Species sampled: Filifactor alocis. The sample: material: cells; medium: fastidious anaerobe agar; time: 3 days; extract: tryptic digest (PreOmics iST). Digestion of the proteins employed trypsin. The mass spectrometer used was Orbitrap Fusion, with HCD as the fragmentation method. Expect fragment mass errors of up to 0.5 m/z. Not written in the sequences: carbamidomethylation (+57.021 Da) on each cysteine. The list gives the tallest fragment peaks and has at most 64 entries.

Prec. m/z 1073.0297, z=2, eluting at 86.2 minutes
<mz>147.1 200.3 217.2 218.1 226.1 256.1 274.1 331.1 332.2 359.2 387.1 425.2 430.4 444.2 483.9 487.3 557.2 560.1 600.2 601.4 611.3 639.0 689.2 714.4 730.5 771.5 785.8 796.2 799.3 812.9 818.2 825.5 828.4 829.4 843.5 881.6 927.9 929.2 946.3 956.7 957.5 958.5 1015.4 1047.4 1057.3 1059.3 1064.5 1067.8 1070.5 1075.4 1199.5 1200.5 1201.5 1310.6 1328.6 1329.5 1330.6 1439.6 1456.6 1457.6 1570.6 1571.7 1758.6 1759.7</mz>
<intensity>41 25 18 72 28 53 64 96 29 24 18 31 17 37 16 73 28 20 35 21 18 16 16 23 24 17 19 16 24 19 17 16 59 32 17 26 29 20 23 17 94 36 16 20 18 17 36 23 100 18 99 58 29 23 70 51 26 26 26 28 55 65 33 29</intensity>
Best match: DTGIGMNQEELENNLGVIAK (99%)
Elemental formula: C89H149N25O34S | Share of listed intensity explained: 76% | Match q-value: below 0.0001 | Species: Filifactor alocis | Order taken from the database: none
Marked peaks: 147.1 y1, 217.2 b2, 218.1 y2, 256.1 b3-H2O, 274.1 b3, 331.1 y3, 359.2 a4, 387.1 b4, 430.4 y4, 444.2 b5, 487.3 y5, 557.2 b6-H2O, 600.2 y6, 689.2 b7, 714.4 y7, 785.8 y14^2+, 799.3 b8-H2O, 828.4 y8, 829.4 y8 isotope, 929.2 b9-NH3, 946.3 b9, 957.5 y9, 958.5 y9 isotope, 1015.4 y19^2+, 1047.4 a10, 1057.3 b10-H2O, 1070.5 y10, 1075.4 b10, 1199.5 y11, 1200.5 y11 isotope, 1310.6 y12-H2O, 1328.6 y12, 1329.5 y12 isotope, 1439.6 y13-NH3, 1456.6 y13, 1457.6 y13 isotope, 1570.6 y14, 1571.7 y14 isotope, 1758.6 y16, 1759.7 y16 isotope